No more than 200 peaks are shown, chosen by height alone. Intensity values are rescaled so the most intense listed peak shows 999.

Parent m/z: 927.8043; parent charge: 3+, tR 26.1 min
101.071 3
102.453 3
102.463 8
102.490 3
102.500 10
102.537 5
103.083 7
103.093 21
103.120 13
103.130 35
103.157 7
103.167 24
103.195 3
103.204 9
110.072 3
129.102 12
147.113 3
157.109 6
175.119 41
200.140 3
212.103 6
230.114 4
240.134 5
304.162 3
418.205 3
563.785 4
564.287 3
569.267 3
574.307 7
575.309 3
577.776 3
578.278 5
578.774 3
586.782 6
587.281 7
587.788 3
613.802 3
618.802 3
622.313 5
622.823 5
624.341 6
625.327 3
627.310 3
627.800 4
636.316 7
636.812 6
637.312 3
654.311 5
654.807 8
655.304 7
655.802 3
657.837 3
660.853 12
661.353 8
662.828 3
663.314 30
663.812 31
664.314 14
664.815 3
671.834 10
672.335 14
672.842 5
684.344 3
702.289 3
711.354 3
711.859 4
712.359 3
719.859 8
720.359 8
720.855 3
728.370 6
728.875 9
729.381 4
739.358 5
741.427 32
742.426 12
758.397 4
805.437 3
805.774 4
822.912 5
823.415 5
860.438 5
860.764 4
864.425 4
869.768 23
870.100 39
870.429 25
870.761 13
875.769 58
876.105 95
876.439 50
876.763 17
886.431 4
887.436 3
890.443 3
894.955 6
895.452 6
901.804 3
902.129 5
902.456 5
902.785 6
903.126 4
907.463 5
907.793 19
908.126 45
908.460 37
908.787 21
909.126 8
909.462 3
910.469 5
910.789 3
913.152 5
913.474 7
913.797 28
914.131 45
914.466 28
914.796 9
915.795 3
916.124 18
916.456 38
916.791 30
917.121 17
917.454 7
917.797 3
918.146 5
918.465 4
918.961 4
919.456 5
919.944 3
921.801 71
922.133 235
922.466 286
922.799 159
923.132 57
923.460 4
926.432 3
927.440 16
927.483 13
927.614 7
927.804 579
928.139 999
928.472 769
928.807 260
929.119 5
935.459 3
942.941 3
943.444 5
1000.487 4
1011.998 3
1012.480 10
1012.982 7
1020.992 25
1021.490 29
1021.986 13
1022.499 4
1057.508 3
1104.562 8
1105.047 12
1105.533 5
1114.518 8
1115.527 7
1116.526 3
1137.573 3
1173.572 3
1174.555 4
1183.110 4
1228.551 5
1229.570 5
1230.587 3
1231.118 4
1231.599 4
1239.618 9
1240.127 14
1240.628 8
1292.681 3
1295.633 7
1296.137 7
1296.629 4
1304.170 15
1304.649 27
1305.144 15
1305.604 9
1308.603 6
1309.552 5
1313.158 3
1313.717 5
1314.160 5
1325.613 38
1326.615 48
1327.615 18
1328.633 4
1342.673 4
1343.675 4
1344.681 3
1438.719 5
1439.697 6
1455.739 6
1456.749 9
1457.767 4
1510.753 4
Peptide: RVSLIGDFNGWNRESHPLERNER
Confidence: 0.99
Modified residues: none
Chemical formula: C119H185N41O37
Calculated mass: 2780.3855 Da
Mass error: +2.0 ppm
Bonds covered: 11 of 22
Taxon: Akkermansia muciniphila
Measured neutral mass: 2780.391 Da
Ion assignments: precursor 3+ M+1 928.139, precursor 3+ M+2 928.472, precursor 3+ 927.804, precursor-NH3 3+ M+1 922.466, precursor 3+ M+3 928.807, precursor-NH3 3+ 922.133, precursor-NH3 3+ M+2 922.799, y22 3+ M+1 876.105, precursor-H2O 3+ 921.801, y22 3+ 875.769, precursor-NH3 3+ M+3 923.132, y22 3+ M+2 876.439, y1 175.119, b7 741.427, y16 2+ M+1 1021.490, y22-NH3 2+ 1304.649, y16 2+ 1020.992, y22-NH3 2+ M+1 1305.144, b22 2+ 1304.170, b21 2+ M+1 1240.127, b12-NH3 2+ M+1 672.335, y16 2+ M+2 1021.986, b7 M+1 742.426, b12-NH3 2+ 671.834, y16-NH3 2+ 1012.480, b21 2+ 1239.618, b21 2+ M+2 1240.628, b19 2+ 1104.562, y16-NH3 2+ M+1 1012.982, y7 913.474, y4 574.307, b22-NH3 2+ M+1 1296.137, b22-NH3 2+ 1295.633, y1-H2O 157.109, b14 2+ 822.912, b12-NH3 2+ M+2 672.842, b14 2+ M+1 823.415, b12-NH3 M+1 1343.675, b22-NH3 2+ M+2 1296.629, y11 2+ 711.859, b12-NH3 1342.673, b21-NH3 2+ 1231.118, b13 2+ 758.397, y22 2+ 1313.158, y14 2+ 890.443, y3 418.205, b12-NH3 M+2 1344.681, y11 2+ M+1 712.359, y9 1137.573, Imm-H 110.072, y2 304.162, y16-H2O 2+ 1011.998, y4 M+1 575.309

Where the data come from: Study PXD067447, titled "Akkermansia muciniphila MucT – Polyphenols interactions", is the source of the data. Source organism: Akkermansia muciniphila ATCC BAA-835. Enzyme: trypsin. Instrument used: Orbitrap Exploris 480. Fragmentation used: HCD.